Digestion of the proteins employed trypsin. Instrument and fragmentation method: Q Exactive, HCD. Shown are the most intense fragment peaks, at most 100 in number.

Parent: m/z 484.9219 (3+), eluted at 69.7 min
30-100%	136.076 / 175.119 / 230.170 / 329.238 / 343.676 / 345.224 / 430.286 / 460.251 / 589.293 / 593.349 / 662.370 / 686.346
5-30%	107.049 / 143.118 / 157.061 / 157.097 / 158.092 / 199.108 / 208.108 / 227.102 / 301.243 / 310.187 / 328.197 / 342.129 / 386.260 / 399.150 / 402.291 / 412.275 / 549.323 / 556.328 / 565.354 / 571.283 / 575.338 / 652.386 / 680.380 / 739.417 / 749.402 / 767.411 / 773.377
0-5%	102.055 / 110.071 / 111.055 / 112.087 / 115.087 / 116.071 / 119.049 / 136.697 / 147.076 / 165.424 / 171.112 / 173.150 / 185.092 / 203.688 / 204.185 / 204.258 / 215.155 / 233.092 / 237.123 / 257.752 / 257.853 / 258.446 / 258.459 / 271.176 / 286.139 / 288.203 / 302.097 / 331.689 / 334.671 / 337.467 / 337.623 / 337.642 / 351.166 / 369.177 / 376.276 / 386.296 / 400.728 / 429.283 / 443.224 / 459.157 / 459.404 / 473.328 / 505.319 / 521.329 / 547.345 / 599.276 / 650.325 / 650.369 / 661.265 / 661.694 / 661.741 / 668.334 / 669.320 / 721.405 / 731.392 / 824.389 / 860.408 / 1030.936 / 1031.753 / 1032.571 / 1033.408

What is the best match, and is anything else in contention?
(tmt)-VTYSSPEDGIR (very strong, 99%)

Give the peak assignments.
y3 (345.224), b2 (430.286), Imm-Y (136.076), y6 (686.346), y5 (589.293), b1 (329.238), b4-H2O (662.370), y1 (175.119), y4 (460.251), b3 (593.349), y6++ (343.676), whole tag (230.170), b4 (680.380), int(PE-CO) (199.108), a1 (301.243), a3 (565.354), y5-H2O (571.283), int(PE) (227.102), b2-H2O (412.275), y1-NH3 (158.092), b5-H2O (749.402), a5 (739.417), int(GI-CO) (143.118), a4 (652.386), b5 (767.411), b3-H2O (575.338), int(PED) (342.129), a2 (402.291), int(PEDG) (399.150), y7 (773.377), int(SP-CO) (157.097), y3-NH3 (328.197), y4-NH3 (443.224), y6-H2O++ (334.671), int(GI) (171.112), y6-NH3 (669.320), int(EDG) (302.097), int(SP) (185.092), Imm-R-NH3 (112.087), y8 (860.408), y2-NH3 (271.176), int(DGI) (286.139), Imm-E (102.055), y6-H2O (668.334), y2 (288.203)

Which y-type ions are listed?
y1, y2, y3, y4, y5, y6, y7 and y8.

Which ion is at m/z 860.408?
Identity of m/z 860.408: y8 - the last 8 residues (SSPEDGIR), charge 1+.

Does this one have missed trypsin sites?
No missed cleavages.